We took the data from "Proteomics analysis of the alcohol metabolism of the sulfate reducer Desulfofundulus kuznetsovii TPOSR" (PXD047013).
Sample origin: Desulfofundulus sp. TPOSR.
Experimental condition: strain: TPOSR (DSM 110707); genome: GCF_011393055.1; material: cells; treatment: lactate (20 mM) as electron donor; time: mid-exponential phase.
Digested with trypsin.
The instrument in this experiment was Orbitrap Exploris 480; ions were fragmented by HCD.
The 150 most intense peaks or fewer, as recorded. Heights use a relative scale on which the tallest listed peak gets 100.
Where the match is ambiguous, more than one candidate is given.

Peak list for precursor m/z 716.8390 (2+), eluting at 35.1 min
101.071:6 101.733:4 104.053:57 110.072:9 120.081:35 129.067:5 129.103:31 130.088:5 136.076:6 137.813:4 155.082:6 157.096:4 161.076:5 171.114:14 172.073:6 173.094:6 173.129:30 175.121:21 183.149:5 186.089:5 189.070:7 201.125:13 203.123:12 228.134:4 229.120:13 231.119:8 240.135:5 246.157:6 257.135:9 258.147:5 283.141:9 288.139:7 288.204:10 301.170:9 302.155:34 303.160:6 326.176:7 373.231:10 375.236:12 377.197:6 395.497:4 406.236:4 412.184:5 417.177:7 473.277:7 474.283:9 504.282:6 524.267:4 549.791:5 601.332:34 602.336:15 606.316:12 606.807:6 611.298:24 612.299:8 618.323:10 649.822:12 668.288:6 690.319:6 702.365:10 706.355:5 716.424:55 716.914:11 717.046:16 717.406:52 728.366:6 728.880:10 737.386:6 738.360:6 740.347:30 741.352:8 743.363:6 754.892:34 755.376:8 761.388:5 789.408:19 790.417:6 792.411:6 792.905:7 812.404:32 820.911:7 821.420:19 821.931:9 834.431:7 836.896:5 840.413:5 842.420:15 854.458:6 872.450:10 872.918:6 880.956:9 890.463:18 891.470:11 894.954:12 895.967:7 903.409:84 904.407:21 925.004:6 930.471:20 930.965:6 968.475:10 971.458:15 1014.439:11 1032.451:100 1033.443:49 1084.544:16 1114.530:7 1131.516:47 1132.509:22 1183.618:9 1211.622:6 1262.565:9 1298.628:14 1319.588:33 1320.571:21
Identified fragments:
y1+ +R	175.121
y2+ +A	246.157
y3+ +M	377.197
y4+ +F	524.267
y5+ +S	611.298
y6+ +E	740.347
y7+ +Y	903.409
y8+ +E	1032.451
y9+ +V	1131.516
y10+ +M	1262.565
y11+ +G	1319.588
b2+ +IG	171.114
b3+ +M	302.155
y8-H2O+	1014.439
internal-GMV	288.139
immonium M	104.053
immonium F	120.081
immonium Y	136.076
b3+ isotope	303.160
y5+ isotope	612.299
y6+ isotope	741.352
y7+ isotope	904.407
Potential peptides:
  IGMVEYESFMAR	99%
Monoisotopic mass: 1431.6527 Da; Precursor error: +7.5 ppm; Matched intensity: 35%; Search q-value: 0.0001; Order taken from the database: none
Probable second peptide in the scan: SLGNGVDPIDVIESHGADSLR (3+, m/z 717.70): b2+ 201.125, b3+ 258.147, y2+ 288.204, y3+ 375.236, y6+ 618.323, y8+ 842.420, b10+ 968.475, y9+ 971.458, y10+ 1084.544, y11+ 1183.618